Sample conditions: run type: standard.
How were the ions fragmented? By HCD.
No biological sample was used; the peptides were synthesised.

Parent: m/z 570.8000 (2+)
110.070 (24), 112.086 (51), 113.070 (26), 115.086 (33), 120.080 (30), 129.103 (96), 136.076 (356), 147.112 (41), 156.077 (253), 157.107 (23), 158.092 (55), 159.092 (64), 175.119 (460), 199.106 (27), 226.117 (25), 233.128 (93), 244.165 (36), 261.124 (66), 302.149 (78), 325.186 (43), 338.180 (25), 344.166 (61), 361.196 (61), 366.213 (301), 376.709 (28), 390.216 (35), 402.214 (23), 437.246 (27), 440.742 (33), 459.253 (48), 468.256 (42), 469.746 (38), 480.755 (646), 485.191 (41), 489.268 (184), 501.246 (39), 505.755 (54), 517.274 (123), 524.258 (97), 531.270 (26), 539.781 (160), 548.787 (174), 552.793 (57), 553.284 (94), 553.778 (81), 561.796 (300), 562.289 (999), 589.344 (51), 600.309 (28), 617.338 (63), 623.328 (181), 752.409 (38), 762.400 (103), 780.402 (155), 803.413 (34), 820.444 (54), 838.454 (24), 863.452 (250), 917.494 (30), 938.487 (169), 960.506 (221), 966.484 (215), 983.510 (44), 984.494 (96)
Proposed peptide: YPTRVYWR - secure
Modified residues: none | Formula: C55H77N15O12 | Mass error: -1.9 ppm | Cleavages seen: 7 of 7 | Order not shown by the fragments: none
Identified fragments:
110.070 24 ?
112.086 51 immonium R-NH3
113.070 26 ?
115.086 33 ?
120.080 30 ?
129.103 96 ?
136.076 356 immonium Y
147.112 41 ?
156.077 253 ?
157.107 23 y1-H2O
158.092 55 y1-NH3
159.092 64 immonium W
175.119 460 y1
199.106 27 internal PT
226.117 25 ?
233.128 93 a2
244.165 36 ?
261.124 66 b2
302.149 78 ?
325.186 43 ?
338.180 25 ?
344.166 61 b3-H2O
361.196 61 y2
366.213 301 ?
376.709 28 ?
390.216 35 y5 2+
402.214 23 ?
437.246 27 ?
440.742 33 y6 2+
459.253 48 ?
468.256 42 ?
469.746 38 ?
480.755 646 y7-NH3 2+
485.191 41 ?
489.268 184 y7 2+
501.246 39 b4-NH3
505.755 54 ?
517.274 123 ?
524.258 97 y3
531.270 26 ?
539.781 160 ?
548.787 174 ?
552.793 57 ?
553.284 94 ?
553.778 81 ?
561.796 300 prec-H2O 2+
562.289 999 prec-NH3 2+
589.344 51 a5
600.309 28 b5-NH3
617.338 63 b5
623.328 181 y4
752.409 38 a6
762.400 103 b6-H2O
780.402 155 b6
803.413 34 internal PTRVYW
820.444 54 ?
838.454 24 ?
863.452 250 y6-NH3
917.494 30 ?
938.487 169 a7
960.506 221 y7-NH3
966.484 215 b7
983.510 44 ?
984.494 96 ?